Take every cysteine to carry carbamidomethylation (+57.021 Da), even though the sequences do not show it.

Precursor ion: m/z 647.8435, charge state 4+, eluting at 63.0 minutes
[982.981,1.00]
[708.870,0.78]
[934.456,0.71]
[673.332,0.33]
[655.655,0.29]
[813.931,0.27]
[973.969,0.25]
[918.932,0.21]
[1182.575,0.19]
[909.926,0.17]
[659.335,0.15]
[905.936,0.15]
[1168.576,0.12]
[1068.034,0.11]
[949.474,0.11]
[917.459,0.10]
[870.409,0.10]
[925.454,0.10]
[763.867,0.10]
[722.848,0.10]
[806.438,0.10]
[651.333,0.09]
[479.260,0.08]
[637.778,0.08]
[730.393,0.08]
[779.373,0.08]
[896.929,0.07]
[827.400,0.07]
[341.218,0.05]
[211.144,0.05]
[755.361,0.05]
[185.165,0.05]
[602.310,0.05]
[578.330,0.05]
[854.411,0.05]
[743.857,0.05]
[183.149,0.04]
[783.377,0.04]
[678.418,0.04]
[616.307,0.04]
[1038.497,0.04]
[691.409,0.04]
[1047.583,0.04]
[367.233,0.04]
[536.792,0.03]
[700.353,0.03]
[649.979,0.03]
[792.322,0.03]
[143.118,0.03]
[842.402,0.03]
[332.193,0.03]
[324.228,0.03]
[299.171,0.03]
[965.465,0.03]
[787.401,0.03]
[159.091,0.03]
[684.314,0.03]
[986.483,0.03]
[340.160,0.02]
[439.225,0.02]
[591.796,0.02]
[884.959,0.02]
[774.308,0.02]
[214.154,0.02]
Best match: unassigned
Measured neutral mass: 2587.345 Da

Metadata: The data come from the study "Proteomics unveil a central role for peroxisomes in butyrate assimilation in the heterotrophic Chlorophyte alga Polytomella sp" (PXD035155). organism=Polytomella sp. SAG 198.80. Sample details: strain: SAG 198.80; material: cells; medium: HBP medium with butyrate (1 gC/L); time: exponential growth phase. Digestion of the proteins employed trypsin. Mass spectrometer: Q Exactive HF.